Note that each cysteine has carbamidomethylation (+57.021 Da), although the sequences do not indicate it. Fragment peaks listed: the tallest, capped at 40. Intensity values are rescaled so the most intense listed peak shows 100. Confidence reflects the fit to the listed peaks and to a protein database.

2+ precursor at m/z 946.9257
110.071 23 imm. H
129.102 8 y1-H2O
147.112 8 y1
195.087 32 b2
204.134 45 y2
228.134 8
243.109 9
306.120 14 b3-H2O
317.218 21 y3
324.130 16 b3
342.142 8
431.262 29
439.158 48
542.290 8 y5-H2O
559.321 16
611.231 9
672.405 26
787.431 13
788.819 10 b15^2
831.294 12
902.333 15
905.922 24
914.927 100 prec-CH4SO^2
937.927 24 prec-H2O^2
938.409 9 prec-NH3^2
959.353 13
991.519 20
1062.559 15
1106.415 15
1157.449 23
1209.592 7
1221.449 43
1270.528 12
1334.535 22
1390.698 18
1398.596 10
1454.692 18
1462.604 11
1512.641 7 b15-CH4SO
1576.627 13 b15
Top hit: HGENGSTM[Oxidation]AGFDIQDIGK
Reliability: fairly high
PTMs: oxidation on M8
Share of listed intensity explained: 43%
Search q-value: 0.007
From protein: Uncharacterized protein (KIW84_032786, A0A9D5B2S7)
Residues: 634-651
Organism: Pisum sativum
Measured neutral mass: 1891.837 Da
Stretches of unproven order: H1-G2, N4-D15

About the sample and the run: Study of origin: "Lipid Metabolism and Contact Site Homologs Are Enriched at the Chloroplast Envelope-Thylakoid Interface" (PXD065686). Sampled organism(s): Lathyrus oleraceus. Pea chloroplasts were lysed, and membranes were separated on discontinuous then continuous sucrose gradients. Fractions were TCA-precipitated, gel-loaded and digested in-gel with trypsin. Peptides were run by nano-LC-MS/MS on a CSH C18 column with an Orbitrap Eclipse and searched with Mascot. Digestion was done with trypsin. The instrument used was Orbitrap Eclipse.